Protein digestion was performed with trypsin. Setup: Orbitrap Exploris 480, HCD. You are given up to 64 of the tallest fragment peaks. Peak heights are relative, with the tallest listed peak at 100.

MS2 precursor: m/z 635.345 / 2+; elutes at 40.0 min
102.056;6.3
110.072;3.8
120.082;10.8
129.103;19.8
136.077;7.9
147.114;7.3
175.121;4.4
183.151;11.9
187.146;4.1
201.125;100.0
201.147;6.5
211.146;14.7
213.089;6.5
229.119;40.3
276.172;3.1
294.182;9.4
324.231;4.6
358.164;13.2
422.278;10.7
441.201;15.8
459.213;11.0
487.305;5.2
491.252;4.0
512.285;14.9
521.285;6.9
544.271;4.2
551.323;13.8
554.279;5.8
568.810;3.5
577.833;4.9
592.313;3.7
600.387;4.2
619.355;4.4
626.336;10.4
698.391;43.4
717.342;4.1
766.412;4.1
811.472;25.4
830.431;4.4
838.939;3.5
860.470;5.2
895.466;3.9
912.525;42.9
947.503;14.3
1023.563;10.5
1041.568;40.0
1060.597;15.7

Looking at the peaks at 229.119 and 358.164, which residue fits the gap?
The step is 129.045; glutamate (E) has residue mass 129.043 and matches it.

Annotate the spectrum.
y1: 147.114
y2: 294.182
y3: 422.278
y4: 551.323
y5: 698.391
y6: 811.472
y7: 912.525
y8: 1041.568
y8(2+): 521.285
y9(2+): 577.833
b2: 229.119
b3: 358.164
b4: 459.213
y1-H2O: 129.103
y2-H2O: 276.172
y8-H2O: 1023.563
y8-H2O(2+): 512.285
b4-H2O: 441.201
b5-H2O: 554.279
a2: 201.125
precursor-H2O(2+): 626.336
ETIF internal: 491.252
Imm-E: 102.056
Imm-F: 120.082

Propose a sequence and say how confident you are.
DLETIFEKFK - 0.99

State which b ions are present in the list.
b2, b3 and b4.